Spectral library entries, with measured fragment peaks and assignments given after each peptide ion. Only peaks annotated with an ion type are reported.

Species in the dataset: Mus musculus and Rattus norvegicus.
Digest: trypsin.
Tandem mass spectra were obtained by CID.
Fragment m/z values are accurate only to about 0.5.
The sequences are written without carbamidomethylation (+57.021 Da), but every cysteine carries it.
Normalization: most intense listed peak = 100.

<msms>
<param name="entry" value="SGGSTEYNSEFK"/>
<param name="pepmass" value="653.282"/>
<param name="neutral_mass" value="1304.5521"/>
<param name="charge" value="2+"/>
<mz>787.4 916.4 624.2 1017.4 500.3 510.3 294.1 607.2 572.2 1104.5 625.1 994.3 372.1 1012.4 423.2 1161.6 519.2 664.3 1159.6 770.4 769.4 405.3 796.3 1141.5 788.3 682.2 865.3</mz>
<rel_int>100 50 45 39 21 18 11 11 10 8 7 7 6 6 5 5 5 4 3 3 3 3 3 3 3 3 3</rel_int>
<assignment>"y6" "y7" "y5" "y8" "y8-H2O++" "y4" "y2" "y5-NH3" "y10-H2O++" "y9" "y5 isotope" "b10-H2O" "b5-H2O" "b10" "y3" "y10" "b6" "b7-H2O" "b11" "y6-NH3" "y6-H2O" "y3-H2O" "b8" "b11-H2O" "y6 isotope" "b7" "b9-H2O"</assignment>
</msms>
How sure: very high, 99%

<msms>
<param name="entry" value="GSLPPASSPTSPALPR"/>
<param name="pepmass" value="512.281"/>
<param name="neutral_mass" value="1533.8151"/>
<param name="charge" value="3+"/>
<mz>639.3 630.3 553.3 482.9 419.7 456.3 277.1 240.1 590.7 581.8 463.2 982.4 385.3 697.3 355.2 523.2 258.3 895.5</mz>
<rel_int>100 42 17 15 15 13 12 12 10 10 10 6 5 4 4 4 3 3</rel_int>
<assignment>"y13++" "y13-H2O++" "y5" "b11-H2O++" "y8++" "y4" "y5++" "b3-H2O" "y12++" "y12-H2O++" "y9++" "b11" "y3" "b8" "b4" "b6" "b3" "b10"</assignment>
</msms>
How sure: very high, 99%